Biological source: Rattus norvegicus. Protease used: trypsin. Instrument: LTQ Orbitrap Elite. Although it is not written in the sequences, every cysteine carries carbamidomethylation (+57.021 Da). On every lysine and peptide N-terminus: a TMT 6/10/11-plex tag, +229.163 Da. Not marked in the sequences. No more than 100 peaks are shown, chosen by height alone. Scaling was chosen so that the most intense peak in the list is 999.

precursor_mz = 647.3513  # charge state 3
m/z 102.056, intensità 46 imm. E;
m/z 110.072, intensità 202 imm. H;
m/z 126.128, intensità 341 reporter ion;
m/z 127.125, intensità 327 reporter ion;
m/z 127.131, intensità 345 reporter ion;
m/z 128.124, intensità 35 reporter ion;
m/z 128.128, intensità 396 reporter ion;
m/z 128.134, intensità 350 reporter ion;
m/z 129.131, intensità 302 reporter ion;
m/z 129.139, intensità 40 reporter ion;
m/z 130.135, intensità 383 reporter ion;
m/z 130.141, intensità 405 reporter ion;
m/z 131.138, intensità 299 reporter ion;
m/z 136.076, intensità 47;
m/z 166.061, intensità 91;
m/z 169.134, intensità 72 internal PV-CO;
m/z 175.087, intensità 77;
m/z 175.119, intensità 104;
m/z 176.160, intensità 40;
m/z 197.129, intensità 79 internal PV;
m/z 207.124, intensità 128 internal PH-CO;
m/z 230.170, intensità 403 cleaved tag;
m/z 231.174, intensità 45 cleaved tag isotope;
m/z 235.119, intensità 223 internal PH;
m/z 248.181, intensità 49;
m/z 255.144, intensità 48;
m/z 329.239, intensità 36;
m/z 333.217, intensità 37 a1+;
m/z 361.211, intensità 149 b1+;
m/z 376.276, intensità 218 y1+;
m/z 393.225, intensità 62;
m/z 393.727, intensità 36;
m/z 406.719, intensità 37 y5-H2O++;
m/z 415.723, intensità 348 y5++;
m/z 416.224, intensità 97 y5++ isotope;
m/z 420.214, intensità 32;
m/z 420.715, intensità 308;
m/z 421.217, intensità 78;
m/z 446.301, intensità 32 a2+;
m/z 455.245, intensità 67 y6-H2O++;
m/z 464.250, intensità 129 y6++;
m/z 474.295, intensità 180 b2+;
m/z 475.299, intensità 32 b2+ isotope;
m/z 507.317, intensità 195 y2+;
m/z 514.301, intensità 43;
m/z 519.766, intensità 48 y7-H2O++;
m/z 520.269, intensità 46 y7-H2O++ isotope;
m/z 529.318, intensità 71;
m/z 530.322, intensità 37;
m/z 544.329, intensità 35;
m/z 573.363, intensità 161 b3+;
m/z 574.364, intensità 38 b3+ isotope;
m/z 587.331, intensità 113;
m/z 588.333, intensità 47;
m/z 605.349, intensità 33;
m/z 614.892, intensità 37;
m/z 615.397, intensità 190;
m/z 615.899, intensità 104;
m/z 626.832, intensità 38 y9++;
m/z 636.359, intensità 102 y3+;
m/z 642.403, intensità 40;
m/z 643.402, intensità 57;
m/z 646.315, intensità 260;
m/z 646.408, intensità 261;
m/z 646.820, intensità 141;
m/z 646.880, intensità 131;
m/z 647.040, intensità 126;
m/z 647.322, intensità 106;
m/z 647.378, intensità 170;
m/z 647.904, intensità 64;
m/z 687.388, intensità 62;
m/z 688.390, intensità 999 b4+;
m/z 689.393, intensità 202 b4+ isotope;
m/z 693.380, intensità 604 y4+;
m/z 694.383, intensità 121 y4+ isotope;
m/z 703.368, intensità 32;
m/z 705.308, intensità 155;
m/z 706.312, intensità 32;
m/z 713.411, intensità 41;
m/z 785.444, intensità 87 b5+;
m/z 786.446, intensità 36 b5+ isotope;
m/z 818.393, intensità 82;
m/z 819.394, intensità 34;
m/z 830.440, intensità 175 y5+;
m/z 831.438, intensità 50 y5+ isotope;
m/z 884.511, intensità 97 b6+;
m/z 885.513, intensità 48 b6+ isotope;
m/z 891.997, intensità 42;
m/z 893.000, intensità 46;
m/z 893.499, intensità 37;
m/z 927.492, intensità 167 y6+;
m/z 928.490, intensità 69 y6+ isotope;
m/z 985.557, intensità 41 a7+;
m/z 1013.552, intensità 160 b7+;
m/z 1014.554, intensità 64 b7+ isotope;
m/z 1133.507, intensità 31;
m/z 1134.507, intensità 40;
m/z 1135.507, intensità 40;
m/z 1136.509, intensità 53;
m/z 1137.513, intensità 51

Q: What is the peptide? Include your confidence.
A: {"MIVDPVEPHGEMK": "99%"}

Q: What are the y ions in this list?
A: y1, y2, y3, y4, y5, y6 and y9.

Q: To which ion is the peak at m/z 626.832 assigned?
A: The signal at m/z 626.832 corresponds to y9++, namely the last 9 residues (PVEPHGEMK), charge 2+.